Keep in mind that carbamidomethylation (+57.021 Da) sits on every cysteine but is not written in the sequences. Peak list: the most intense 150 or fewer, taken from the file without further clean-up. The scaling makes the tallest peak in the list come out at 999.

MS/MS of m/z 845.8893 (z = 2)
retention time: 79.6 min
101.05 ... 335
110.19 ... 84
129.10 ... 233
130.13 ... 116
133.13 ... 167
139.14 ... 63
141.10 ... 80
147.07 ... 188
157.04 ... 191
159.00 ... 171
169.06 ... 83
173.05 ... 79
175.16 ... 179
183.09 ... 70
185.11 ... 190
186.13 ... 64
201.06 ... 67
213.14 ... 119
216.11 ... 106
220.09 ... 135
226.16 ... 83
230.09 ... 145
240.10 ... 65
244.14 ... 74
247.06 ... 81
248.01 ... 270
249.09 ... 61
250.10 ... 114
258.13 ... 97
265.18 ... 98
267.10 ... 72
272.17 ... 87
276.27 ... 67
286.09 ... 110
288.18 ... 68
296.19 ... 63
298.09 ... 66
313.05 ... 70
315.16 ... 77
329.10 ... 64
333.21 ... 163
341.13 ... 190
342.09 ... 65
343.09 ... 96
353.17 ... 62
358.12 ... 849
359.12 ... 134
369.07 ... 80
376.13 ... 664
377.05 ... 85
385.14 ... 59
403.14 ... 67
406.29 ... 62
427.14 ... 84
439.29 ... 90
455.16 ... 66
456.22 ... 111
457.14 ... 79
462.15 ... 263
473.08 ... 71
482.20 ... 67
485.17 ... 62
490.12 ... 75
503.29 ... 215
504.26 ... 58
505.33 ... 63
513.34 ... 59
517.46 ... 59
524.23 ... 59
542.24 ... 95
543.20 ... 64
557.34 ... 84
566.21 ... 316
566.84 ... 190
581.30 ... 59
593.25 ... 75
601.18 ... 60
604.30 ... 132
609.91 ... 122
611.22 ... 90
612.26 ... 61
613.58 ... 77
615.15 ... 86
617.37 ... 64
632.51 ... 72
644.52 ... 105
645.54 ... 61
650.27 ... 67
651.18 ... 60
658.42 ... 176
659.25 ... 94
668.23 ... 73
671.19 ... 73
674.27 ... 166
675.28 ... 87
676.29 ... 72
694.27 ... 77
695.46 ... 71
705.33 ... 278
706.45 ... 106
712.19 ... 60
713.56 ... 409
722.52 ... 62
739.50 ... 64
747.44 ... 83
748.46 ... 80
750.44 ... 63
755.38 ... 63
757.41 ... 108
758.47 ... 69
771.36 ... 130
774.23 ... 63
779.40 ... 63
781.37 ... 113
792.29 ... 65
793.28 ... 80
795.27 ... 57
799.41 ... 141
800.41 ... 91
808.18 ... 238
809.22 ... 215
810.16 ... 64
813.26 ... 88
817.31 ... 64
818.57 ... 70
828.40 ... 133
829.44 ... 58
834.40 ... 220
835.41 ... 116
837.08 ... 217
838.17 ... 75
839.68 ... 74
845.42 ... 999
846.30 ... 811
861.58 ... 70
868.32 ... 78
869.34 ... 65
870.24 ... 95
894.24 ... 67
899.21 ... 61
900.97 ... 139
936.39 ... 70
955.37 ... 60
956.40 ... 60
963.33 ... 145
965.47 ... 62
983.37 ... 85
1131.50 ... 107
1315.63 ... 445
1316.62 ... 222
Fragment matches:
y1 +K 147.07
y2 +W 333.21
y4 +GL 503.29
y5 +T 604.30
y6 +T 705.33
y7 +E 834.40
y8 +E 963.33
y8^2 482.20
y10 +PA 1131.50
y10^2 566.21
y11^2 +S 609.91
y12 +P 1315.63
y12^2 658.42
y13^2 +Q 722.52
b2 +CS 248.01
b3 +Q 376.13
b4 +P 473.08
y1-H2O 129.10
y2-H2O 315.16
y4-H2O 485.17
y7-NH3 817.31
y13-H2O^2 713.56
b2-H2O 230.09
b3-H2O 358.12
b4-H2O 455.16
b4-NH3 456.22
b5-H2O 542.24
a2 220.09
prec-H2O^2 837.08
imm(W) 159.00
b3 M+1 377.05
y4 M+1 504.26
y6 M+1 706.45
y7 M+1 835.41
y12 M+1 1316.62
Interpretation: CSQPSPAEETTGLWK, firm
PTMs: only the fixed ones; Formula: C72H111N19O26S; Calculated mass: 1689.7668 Da; Precursor mass error: -1.6 ppm; Explained intensity: 36%; Bonds covered: 11 of 14; Protein: SWI/SNF-related matrix-associated actin-dependent regulator of chromatin subfamily A-like protein 1 (Smarcal1, Q8BJL0); Taxon: Mus musculus; Stretches of unproven order: C1-S2, P6-A7, G12-L13

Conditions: The material is from Mus musculus. Experimental condition: material: foetal testis; time: embryonic day 16.5; genotype: Spocd1 HA-tagged (Spocd1HA/+); treatment: benzonase; extract: anti-HA immunoprecipitation. Protease used: trypsin. Mass spectrometer Orbitrap Fusion Lumos, fragmentation HCD. Fragment m/z values are accurate only to about 0.5.